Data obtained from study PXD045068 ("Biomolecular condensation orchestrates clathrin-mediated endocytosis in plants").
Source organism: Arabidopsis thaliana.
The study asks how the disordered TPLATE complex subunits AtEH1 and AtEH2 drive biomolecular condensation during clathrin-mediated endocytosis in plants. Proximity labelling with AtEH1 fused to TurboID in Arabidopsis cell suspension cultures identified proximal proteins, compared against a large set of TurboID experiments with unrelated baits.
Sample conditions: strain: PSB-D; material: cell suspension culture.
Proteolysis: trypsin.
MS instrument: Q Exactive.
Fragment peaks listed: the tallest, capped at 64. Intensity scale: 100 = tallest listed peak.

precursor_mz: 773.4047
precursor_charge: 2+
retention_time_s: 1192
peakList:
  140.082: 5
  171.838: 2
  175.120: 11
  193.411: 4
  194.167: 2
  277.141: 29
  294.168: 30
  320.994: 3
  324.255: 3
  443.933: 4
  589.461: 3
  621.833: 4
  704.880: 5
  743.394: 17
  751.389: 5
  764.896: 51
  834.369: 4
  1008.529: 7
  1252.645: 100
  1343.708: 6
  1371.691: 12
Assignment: HRPFPVTHQAAER, probability 90%
Elemental formula: C68H104N24O18
Observed mass: 1544.795 Da
Residues the ladder does not order: P3-F4, P5-A11
Fragment annotation:
y1	175.120
b2-NH3	277.141
b2	294.168
b11²⁺	621.833
y12²⁺	704.880
precursor-NH3²⁺	764.896
y9	1008.529
y11	1252.645
a12	1343.708
b12	1371.691